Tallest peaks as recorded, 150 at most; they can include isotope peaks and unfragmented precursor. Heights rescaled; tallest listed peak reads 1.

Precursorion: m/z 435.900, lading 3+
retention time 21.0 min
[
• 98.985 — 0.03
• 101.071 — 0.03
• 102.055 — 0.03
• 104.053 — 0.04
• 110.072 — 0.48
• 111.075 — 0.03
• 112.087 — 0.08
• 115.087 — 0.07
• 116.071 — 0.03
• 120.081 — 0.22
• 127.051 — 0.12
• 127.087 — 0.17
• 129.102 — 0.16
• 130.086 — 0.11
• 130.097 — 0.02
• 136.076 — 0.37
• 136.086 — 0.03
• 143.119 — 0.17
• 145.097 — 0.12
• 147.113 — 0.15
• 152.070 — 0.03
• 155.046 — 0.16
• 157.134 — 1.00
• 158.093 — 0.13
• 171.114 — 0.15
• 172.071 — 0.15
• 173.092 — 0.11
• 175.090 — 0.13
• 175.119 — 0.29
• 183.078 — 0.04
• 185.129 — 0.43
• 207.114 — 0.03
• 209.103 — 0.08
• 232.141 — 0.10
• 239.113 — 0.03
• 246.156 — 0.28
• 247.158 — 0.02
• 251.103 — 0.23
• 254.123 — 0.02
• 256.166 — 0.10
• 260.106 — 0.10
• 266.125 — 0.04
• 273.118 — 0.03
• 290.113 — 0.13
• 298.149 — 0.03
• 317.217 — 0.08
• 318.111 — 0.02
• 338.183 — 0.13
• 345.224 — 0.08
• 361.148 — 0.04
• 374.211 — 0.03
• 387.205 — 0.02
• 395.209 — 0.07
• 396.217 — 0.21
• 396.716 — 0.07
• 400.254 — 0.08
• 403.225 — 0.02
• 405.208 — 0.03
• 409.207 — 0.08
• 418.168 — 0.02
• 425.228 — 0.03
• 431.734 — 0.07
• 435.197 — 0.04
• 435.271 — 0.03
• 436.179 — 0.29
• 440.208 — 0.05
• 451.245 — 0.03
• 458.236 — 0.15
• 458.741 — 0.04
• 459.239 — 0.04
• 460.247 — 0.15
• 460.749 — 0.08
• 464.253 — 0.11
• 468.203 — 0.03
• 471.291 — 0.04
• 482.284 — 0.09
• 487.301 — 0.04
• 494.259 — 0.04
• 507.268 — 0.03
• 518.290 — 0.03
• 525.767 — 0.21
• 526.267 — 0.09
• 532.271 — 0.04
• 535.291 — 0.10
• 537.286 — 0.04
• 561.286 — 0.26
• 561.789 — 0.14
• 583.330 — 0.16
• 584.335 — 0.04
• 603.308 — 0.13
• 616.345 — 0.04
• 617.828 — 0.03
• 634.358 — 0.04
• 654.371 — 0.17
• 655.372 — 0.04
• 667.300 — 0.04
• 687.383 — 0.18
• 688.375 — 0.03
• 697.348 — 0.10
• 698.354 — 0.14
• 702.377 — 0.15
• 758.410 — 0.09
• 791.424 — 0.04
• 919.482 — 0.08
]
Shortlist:
1. ALAMGAHATHIGR 99%
Elemental formula: C55H92N20O15S | Matched intensity: 50% | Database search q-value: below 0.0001 | From protein: L-lactate dehydrogenase (Cytochrome) (Pden_4075, A1B9E7) | Residues: 319-331 | Species: Paracoccus denitrificans | Precursor neutral mass: 1304.678 Da
Fragment assignments:
- 104.053: Imm-M
- 110.072: Imm-H
- 111.075: Imm-H 13C
- 112.087: Imm-R-NH3
- 143.119: IG-CO internal
- 145.097: AT-CO internal
- 157.134: a2
- 158.093: y1-NH3
- 171.114: IG internal
- 173.092: AT internal
- 175.119: y1
- 185.129: b2
- 209.103: AH internal
- 232.141: y2
- 239.113: TH internal
- 256.166: b3
- 260.106: AMG internal
- 266.125: GAH internal
- 345.224: y3
- 387.205: b4
- 396.217: y7++
- 396.716: y7++ 13C
- 431.734: y8++
- 451.245: y9-H2O++
- 460.247: y9++
- 460.749: y9++ 13C
- 482.284: y4
- 525.767: y10++
- 526.267: y10++ 13C
- 561.286: y11++
- 561.789: y11++ 13C
- 583.330: y5
- 584.335: y5 13C
- 617.828: y12++
- 654.371: y6
- 655.372: y6 13C
- 791.424: y7
- 919.482: y9

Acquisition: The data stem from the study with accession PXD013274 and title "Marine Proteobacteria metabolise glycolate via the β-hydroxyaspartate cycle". Sample from Paracoccus denitrificans PD1222. Sample conditions: strain: PD1222; material: cells; time: mid-exponential phase; extract: SDS lysate, tryptic peptides (SP3). Enzymatic digestion was performed using trypsin. Note that the instrument was Q Exactive.